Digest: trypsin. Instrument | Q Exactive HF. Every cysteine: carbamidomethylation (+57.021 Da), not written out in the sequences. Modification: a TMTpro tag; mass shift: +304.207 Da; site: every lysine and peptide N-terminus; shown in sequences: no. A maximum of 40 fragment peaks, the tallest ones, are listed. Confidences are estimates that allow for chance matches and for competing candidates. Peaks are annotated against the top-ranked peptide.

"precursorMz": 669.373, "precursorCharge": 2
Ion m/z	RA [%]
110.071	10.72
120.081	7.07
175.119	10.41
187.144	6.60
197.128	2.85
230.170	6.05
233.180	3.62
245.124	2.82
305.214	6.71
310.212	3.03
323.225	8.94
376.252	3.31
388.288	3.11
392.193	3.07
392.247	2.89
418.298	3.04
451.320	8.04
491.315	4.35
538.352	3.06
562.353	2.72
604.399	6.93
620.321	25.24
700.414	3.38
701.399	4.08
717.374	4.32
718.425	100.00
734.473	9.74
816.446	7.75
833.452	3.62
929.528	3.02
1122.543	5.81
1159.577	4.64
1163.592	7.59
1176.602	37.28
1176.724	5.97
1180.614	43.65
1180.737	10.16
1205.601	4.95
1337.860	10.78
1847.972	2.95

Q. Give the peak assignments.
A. 175.119 y1+ +R, 718.425 y6+, 833.452 y7+ +D, 376.252 b1+ +A, 620.321 b3+ +ED, 717.374 b4+ +P, 816.446 b5+ +V, 929.528 b6+ +L, 245.124 y2-NH3+, 392.193 y3-NH3+, 700.414 y6-H2O+, 701.399 y6-NH3+, 197.128 int. PV, 310.212 int. PVL, 120.081 imm. F, 305.214 tag ion

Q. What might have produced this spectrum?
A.
1. AEDPVLFSR: 99%

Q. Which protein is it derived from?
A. Receptor-type tyrosine-protein phosphatase-like N (Ptprn, Q63259), residues 241 to 249.

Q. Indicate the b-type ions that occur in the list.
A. b1, b3, b4, b5 and b6.

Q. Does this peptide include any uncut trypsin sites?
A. Count: 0.

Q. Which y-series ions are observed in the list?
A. y1, y6 and y7.